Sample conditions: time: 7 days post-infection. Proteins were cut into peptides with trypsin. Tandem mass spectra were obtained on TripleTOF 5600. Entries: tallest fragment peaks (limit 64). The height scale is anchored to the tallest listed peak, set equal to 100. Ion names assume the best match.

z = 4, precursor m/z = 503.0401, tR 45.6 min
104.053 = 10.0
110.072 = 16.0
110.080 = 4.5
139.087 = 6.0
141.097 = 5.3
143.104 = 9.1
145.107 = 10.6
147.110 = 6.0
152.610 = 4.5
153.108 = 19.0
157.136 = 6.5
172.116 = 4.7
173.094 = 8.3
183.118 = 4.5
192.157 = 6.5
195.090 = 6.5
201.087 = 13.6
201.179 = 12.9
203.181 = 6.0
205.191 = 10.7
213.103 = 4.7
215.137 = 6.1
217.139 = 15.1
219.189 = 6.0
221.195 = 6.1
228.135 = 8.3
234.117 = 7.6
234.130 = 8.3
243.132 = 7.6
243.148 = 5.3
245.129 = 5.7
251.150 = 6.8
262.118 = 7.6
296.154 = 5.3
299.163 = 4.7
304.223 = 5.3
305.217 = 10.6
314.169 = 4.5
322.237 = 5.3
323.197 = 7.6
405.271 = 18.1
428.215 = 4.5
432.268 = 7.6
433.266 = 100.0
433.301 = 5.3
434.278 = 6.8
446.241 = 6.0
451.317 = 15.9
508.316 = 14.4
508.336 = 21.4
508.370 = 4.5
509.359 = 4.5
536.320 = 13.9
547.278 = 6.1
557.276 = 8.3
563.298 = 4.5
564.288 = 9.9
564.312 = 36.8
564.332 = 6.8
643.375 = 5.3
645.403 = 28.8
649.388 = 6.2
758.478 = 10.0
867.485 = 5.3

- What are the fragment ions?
  y1 +K(+304.21) 451.317, y2 +G 508.336, y3 +H 645.403, y3^2+ 323.197, y4 +L 758.478, b1 +(+304.21)-Q 433.266, b2 +M 564.312, b2-NH3 547.278, a1 405.271, a2 536.320, a3 649.388, internal-EA 201.087, internal-LE-CO 215.137, internal-LN 228.135, internal-LE 243.132, internal-ML 245.129, internal-LH 251.150, internal-NF 262.118, internal-LEA 314.169, internal-EALN 428.215, internal-ALNF 446.241, M immonium 104.053, H immonium 110.072

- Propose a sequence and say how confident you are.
  (+304.21)-QMLEALNFLHGK(+304.21) (0.99)

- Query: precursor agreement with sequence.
  The error is -3.8 ppm, given a calculated m/z of 503.0420.

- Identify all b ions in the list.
  b1 and b2.

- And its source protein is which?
  non-specific serine/threonine protein kinase (STK10, A0ABI7Y9T8), residues 140 to 151.